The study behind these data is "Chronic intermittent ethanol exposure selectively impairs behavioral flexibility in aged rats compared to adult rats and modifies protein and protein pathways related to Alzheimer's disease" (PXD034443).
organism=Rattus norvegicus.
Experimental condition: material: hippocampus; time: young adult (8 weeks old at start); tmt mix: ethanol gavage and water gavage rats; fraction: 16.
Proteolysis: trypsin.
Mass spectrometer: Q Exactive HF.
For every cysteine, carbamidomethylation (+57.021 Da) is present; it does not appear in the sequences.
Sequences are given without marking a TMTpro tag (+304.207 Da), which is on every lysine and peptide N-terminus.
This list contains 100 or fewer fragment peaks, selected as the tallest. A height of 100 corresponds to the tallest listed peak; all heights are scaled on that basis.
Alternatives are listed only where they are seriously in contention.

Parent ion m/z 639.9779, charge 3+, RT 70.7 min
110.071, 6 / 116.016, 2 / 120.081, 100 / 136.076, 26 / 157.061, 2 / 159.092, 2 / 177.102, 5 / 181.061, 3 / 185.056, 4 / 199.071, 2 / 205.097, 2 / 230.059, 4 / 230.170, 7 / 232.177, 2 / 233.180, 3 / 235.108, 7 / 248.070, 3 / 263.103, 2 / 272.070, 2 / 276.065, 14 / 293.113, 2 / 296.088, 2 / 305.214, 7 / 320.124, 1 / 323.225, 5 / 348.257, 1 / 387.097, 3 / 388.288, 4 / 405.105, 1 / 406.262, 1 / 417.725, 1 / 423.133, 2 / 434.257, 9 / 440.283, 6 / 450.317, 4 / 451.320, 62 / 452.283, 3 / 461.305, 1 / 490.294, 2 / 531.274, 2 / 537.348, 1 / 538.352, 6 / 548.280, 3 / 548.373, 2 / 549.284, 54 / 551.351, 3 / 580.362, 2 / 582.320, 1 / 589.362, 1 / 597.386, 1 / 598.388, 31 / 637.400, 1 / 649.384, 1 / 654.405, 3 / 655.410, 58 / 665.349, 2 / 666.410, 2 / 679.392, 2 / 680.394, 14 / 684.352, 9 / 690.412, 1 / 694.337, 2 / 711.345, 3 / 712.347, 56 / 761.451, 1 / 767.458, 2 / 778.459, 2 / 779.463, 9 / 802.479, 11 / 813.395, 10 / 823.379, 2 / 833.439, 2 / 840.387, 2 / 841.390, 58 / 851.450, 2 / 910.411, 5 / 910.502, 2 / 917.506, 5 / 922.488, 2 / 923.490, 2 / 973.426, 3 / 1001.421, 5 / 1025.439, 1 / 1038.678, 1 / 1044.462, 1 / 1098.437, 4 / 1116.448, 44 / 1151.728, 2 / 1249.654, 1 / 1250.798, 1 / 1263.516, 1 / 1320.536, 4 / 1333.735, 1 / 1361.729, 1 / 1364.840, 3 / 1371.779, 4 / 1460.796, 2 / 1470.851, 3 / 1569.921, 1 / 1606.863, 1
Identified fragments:
451.320  y(1)
598.388  y(2)
655.410  y(3)
802.479  y(4)
917.506  y(5)
434.257  b(1)
549.284  b(2)
712.347  b(3)
841.390  b(4)
1001.421  b(5)
1116.448  b(6)
1263.516  b(7)
1320.536  b(8)
637.400  y(3)-H2O
531.274  b(2)-H2O
694.337  b(3)-H2O
823.379  b(4)-H2O
1098.437  b(6)-H2O
406.262  a(1)
684.352  a(3)
813.395  a(4)
973.426  a(5)
177.102  int. FG-CO
205.097  int. FG
235.108  int. DF-CO
248.070  int. CD-CO
263.103  int. DF
276.065  int. CD
293.113  int. YE
320.124  int. DFG
387.097  int. ECD-H2O
405.105  int. ECD
423.133  int. CDF
120.081  immonium F
136.076  immonium Y
305.214  cleaved tag
Top hit: EDYECDFGFK
Estimated confidence: 99%
Monoisotopic mass: 1916.9112 Da; Explained intensity: 78%; Taxon: Rattus norvegicus; Precursor neutral mass: 1916.912 Da; Residues the ladder does not order: none